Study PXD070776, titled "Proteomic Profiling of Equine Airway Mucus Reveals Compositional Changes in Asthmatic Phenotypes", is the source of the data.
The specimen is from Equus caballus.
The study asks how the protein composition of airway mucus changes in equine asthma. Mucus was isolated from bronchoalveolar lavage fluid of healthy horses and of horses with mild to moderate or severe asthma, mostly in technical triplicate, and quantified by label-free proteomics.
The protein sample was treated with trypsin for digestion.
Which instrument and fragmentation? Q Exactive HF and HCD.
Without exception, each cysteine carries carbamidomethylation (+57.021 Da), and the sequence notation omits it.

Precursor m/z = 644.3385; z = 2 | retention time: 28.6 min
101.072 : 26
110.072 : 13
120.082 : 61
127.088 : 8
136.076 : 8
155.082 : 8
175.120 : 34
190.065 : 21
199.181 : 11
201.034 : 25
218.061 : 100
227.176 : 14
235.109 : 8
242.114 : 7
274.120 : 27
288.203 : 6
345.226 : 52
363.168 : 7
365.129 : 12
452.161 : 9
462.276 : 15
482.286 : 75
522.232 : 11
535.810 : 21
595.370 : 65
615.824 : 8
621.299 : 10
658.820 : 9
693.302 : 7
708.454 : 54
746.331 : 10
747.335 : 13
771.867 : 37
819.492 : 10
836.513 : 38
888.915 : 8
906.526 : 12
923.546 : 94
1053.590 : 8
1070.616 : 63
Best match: GCFSQLLHGIR
Estimated probability: 0.99
Modifications: only the fixed ones
Chemical formula: C56H90N18O15S
Theoretical neutral mass: 1286.6554 Da
Intensity explained: 82%
Bonds covered: 10 of 10
Measured neutral mass: 1286.662 Da
Stretches of unproven order: none
Peak labels:
101.07 Imm-Q
110.07 Imm-H
120.08 Imm-F
175.12 y1
190.07 a2
199.18 LL-CO internal
218.06 b2
227.18 LL internal
235.11 FS internal
288.20 y2
345.23 y3
363.17 FSQ internal
365.13 b3
452.16 b4
462.28 y8++
482.29 y4
535.81 y9++
595.37 y5
615.82 y10++
693.30 b6
708.45 y6
819.49 y7-NH3
836.51 y7
906.53 y8-NH3
923.55 y8
1053.59 y9-NH3
1070.62 y9